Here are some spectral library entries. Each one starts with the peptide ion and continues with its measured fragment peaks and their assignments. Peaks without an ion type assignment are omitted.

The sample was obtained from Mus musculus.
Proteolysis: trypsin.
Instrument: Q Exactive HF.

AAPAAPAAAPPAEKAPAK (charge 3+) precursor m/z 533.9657
115.087 13 (a2)
129.102 10 (y1-H2O)
141.102 23 (internal AP-CO)
143.082 13 (b2)
147.113 7 (y1)
169.097 58 (internal AP)
212.140 8 (a3)
240.134 100 (b3)
266.149 5 (internal APP)
283.176 25 (a4)
311.171 58 (b4)
315.204 14 (y3)
337.187 13 (internal PAAP)
382.209 21 (b5)
386.239 7 (y4)
406.238 20 (y8++)
408.224 19 (internal PAAPA)
426.234 5 (internal PAEK)
445.760 11 (y9-H2O++)
454.763 91 (y9++)
479.262 38 (b6)
497.273 9 (internal PAEKA)
522.300 9 (a7)
523.289 8 (internal PPAEK)
550.299 32 (b7)
594.325 9 (internal PPAEKA)
609.848 14 (y13++)
714.416 11 (y7)
811.465 43 (y8)
908.521 62 (y9)
979.552 9 (y10)
Chance of being right: 0.99

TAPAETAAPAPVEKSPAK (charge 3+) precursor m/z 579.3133
129.103 6 (y1-H2O)
130.087 4 (y1-NH3)
141.102 30 (internal AP-CO)
145.097 37 (a2)
147.113 10 (y1)
169.097 42 (internal AP)
169.134 12 (internal PV-CO)
173.092 20 (b2)
197.129 10 (internal PV)
240.135 11 (internal APA)
244.130 6 (internal TAA)
270.145 5 (b3)
284.124 12 (internal AET-H2O)
298.140 44 (internal PAE)
302.134 8 (internal AET)
315.202 17 (y3)
326.169 8 (internal PVE)
369.176 5 (internal APAE)
373.172 7 (internal AETA)
399.187 18 (internal PAET)
402.236 17 (y4)
428.250 100 (y8++)
442.229 5 (a5)
452.215 20 (b5-H2O)
454.267 8 (internal PVEK)
470.225 22 (b5)
512.295 39 (y10++)
521.949 19 (y16+++)
530.330 21 (y5)
541.260 81 (internal PAETAA)
547.813 13 (y11++)
583.330 7 (y12++)
622.354 5 (internal PAPVEK)
633.856 11 (y13++)
641.362 5 (y6-H2O)
659.371 38 (y6)
689.367 5 (y14-H2O++)
698.377 15 (y14++)
733.900 10 (y15++)
758.443 25 (y7)
782.422 9 (y16++)
782.926 11 (y16++ iso1)
837.479 6 (y8-H2O)
855.493 93 (y8)
926.533 15 (y9)
1023.582 77 (y10)
1094.617 13 (y11)
1165.662 6 (y12)
Chance of being right: 0.99